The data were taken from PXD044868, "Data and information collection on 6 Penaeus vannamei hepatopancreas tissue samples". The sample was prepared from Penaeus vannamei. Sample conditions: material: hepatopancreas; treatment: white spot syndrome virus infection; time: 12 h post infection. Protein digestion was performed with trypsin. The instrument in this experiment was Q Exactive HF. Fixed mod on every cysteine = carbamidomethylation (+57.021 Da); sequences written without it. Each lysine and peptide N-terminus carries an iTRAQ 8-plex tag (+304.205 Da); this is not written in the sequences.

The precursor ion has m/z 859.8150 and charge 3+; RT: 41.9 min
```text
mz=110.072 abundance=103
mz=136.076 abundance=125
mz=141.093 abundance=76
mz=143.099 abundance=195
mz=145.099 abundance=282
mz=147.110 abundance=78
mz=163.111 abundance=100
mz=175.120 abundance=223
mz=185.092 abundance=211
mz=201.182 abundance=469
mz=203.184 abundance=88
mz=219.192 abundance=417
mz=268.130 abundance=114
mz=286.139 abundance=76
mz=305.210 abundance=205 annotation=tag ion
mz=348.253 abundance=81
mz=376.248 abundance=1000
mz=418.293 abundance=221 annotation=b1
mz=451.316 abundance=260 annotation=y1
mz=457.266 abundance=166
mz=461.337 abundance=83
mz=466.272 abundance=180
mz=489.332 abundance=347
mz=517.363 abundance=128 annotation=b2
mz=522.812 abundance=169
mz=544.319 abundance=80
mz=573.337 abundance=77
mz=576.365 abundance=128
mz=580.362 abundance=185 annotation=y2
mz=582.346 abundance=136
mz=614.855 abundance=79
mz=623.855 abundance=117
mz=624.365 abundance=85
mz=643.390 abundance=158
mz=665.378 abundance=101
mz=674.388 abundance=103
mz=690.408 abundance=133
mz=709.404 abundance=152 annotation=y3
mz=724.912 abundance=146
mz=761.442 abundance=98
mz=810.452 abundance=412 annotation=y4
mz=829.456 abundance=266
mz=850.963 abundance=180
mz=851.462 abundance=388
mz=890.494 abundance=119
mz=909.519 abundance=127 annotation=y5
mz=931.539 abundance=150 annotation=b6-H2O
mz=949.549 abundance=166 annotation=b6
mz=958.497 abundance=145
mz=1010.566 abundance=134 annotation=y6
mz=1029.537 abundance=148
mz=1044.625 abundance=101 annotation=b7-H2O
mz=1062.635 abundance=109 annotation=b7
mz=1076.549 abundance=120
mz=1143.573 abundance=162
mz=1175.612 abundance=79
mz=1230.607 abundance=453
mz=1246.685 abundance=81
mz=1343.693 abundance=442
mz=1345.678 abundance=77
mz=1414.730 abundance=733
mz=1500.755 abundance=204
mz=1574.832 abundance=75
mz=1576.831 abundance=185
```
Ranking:
* IVTETTITTTTTTVTEEK (prob. 99%)
PTMs: only the fixed ones
Share of listed intensity explained: 19%
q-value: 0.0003
Source protein: Ankyrin-2-like (C7M84_009642, A0A423T6A9)
Residues: 805-822
Measured neutral mass: 2576.423 Da
Residues the ladder does not order: T3-T6
Another precursor seems to contribute: ALSNAEGEVAALNR (2+, m/z 859.97): y1 175.12, b2 489.33, y5 544.32, b3 576.37, y6 643.39, b4 690.41, b5 761.44, y8 829.46, b6 890.49, y9 958.50, y10 1029.54, b8 1076.55, y11 1143.57, y12 1230.61, y13 1343.69